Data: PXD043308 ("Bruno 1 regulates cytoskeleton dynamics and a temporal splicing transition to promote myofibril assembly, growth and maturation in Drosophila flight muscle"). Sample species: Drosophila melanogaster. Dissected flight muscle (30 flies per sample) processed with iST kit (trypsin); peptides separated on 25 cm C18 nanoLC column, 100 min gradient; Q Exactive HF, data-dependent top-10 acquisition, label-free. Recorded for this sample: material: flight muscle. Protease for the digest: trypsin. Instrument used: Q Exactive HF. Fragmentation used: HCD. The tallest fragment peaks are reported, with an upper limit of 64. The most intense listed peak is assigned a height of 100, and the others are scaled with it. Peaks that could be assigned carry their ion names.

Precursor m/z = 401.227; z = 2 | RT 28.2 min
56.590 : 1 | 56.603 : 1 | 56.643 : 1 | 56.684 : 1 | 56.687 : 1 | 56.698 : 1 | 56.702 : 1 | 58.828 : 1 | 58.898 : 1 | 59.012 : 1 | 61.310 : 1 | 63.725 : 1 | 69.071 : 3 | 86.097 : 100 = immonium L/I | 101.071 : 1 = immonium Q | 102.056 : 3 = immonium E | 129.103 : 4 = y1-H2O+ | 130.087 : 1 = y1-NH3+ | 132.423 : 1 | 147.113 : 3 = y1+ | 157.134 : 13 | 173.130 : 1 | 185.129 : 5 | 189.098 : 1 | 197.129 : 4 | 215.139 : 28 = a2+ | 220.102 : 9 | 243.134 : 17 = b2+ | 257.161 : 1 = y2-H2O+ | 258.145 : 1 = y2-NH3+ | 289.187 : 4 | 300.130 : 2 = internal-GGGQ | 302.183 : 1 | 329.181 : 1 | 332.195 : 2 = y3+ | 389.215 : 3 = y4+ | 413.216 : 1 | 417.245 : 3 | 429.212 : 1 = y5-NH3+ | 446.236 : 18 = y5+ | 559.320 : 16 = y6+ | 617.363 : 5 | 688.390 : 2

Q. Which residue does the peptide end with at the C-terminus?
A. Lysine, i.e. K.

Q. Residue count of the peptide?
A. 8 amino acid residues.

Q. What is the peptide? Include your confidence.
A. LEIGGGQK
Est. probability: 99%

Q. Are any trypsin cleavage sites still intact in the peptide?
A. No missed cleavages.